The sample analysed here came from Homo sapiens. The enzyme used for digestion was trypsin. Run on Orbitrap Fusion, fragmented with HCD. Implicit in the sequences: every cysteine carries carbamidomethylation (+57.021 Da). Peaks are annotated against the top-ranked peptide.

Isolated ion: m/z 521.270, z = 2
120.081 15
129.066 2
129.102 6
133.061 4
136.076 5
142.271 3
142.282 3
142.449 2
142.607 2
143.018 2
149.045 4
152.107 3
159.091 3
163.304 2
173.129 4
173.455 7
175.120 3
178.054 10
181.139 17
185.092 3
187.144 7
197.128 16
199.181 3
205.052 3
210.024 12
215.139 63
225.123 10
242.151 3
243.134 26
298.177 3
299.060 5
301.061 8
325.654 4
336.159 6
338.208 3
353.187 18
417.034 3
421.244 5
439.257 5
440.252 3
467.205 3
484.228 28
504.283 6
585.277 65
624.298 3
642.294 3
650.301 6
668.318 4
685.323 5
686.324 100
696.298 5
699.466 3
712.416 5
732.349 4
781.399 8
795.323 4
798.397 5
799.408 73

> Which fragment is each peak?
y1: 181.139
y3: 353.187
y4: 484.228
y5: 585.277
y6: 686.324
y7: 799.408
b2: 243.134
y3-NH3: 336.159
y4-NH3: 467.205
y6-H2O: 668.318
y7-H2O: 781.399
b2-H2O: 225.123
b3-H2O: 338.208
b4-H2O: 439.257
a2: 215.139

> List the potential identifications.
ELLTTMGDR(+6) [99%]

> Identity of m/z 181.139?
The peak at m/z 181.139 is the ion y1, which here means the last residue (R), charge 1+.